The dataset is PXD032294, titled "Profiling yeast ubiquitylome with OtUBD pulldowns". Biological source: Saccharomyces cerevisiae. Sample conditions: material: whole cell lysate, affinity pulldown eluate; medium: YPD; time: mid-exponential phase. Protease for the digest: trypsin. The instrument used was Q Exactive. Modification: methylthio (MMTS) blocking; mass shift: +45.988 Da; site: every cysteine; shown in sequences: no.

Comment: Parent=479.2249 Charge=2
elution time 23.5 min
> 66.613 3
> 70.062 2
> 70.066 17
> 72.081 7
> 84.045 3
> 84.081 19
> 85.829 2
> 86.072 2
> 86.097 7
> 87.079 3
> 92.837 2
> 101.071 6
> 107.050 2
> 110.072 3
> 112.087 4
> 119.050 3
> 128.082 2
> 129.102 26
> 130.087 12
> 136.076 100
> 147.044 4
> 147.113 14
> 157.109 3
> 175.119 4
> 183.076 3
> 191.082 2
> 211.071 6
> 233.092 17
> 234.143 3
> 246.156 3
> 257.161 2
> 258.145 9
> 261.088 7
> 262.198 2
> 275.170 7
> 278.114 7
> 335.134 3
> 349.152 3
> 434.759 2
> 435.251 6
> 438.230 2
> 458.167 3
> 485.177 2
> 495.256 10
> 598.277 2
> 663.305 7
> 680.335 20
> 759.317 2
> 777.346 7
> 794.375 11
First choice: YNGQGYQK
P(correct): 99%
Lower-ranked matches: n/a
Chemical formula: C42H60N12O14 | Theoretical neutral mass: 956.4352 Da | Explained intensity: 69% | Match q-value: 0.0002 | Residues the ladder does not order: none
Peak labels:
m/z 84.05: imm(Q-17)
m/z 84.08: imm(K-17)
m/z 101.07: imm(Q)
m/z 129.10: y1-18
m/z 130.09: y1-17
m/z 136.08: imm(Y)
m/z 147.11: y1
m/z 257.16: y2-18
m/z 258.15: y2-17
m/z 261.09: b2-17
m/z 275.17: y2
m/z 278.11: b2
m/z 335.13: b3
m/z 349.15: int(QGY)
m/z 438.23: y3
m/z 495.26: y4
m/z 663.31: y6-17
m/z 680.34: y6
m/z 777.35: y7-17
m/z 794.38: y7